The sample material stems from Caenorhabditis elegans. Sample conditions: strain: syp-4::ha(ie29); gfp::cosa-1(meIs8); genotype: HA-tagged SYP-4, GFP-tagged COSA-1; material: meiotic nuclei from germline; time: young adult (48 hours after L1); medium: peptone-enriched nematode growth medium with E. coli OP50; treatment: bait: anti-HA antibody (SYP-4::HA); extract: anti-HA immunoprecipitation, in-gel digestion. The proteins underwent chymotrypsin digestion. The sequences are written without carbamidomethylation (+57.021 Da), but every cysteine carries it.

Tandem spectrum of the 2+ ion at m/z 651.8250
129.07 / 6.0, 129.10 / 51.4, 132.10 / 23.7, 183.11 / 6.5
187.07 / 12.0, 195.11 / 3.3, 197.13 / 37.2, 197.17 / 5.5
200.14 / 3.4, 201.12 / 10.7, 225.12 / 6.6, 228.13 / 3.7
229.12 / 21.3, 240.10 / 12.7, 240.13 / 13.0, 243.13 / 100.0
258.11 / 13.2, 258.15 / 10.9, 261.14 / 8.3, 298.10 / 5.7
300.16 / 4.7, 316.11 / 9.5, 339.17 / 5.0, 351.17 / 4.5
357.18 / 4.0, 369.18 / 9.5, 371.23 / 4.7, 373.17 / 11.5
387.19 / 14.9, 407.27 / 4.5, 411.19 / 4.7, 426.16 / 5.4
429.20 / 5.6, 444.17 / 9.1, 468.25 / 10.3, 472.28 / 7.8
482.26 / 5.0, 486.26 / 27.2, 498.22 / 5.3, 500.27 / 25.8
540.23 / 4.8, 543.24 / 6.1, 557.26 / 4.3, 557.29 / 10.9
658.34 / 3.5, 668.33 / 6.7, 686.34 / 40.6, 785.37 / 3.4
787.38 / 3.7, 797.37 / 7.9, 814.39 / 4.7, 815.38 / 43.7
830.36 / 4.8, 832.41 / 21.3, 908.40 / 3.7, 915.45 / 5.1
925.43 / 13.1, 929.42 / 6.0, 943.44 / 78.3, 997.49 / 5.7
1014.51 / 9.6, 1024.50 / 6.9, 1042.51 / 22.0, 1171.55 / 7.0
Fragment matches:
132.10	y1 +L
261.14	y2 +E
258.15	b2 +KE
387.19	b3 +E
500.27	b4 +I
557.29	b5 +G
686.34	b6 +E
815.38	b7 +E
943.44	b8 +Q
1042.51	b9 +V
1171.55	b10 +E
243.13	y2-H2O
785.37	y7-H2O
240.13	b2-H2O
369.18	b3-H2O
482.26	b4-H2O
668.33	b6-H2O
797.37	b7-H2O
925.43	b8-H2O
1024.50	b9-H2O
472.28	a4
658.34	a6
787.38	a7
915.45	a8
1014.51	a9
187.07	internal GE
200.14	internal QV-CO
201.12	internal VE-CO
228.13	internal QV
229.12	internal VE
240.10	internal EQ-H2O
258.11	internal EQ
298.10	internal GEE-H2O
300.16	internal EIG
316.11	internal GEE
339.17	internal EQV-H2O
357.18	internal EQV
429.20	internal EEIG
444.17	internal GEEQ
Possible identities:
1. KEEIGEEQVEL (prob. 99%)
Formula: C55H91N13O23; Calculated monoisotopic mass: 1301.6351 Da; Mass error: +0.3 ppm; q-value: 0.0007; Protein match: Zinc finger protein 830 (sel-13, Q22139); Protein positions: 145-155